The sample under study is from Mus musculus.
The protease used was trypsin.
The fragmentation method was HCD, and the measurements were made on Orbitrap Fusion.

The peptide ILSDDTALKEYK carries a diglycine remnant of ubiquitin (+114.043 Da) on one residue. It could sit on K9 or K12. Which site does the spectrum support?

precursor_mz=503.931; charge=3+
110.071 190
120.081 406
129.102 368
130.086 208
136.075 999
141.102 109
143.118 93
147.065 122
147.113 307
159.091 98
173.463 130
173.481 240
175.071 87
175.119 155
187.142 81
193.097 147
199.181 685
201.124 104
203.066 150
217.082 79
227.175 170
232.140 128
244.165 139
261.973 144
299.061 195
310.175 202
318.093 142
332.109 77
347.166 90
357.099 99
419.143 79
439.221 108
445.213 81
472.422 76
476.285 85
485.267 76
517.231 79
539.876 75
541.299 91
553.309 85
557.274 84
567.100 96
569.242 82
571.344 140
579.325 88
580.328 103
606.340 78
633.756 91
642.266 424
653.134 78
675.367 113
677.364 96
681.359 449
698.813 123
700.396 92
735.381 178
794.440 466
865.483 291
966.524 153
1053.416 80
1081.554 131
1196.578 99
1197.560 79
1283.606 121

It is K9, and not K12, that fits y1 at 147.113, y2 at 310.175 and y3 at 439.221. Site assignment: K9 (ILSDDTALK(+114.04)EYK).

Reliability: confident, 99%
Assigned peaks: {"y1-18": 129.102, "y1-17": 130.086, "immonium Y": 136.075, "y1": 147.113, "int(SD-28)": 175.071, "a2": 199.181, "int(LS)": 201.124, "int(SD)": 203.066, "int(DT)": 217.082, "b2": 227.175, "y2": 310.175, "int(SDD)": 318.093, "int(DDT)": 332.109, "int(SDDT)": 419.143, "y3": 439.221, "y4": 681.359, "y5": 794.440, "y6": 865.483, "y7": 966.524, "y8": 1081.554, "y9": 1196.578, "y10": 1283.606}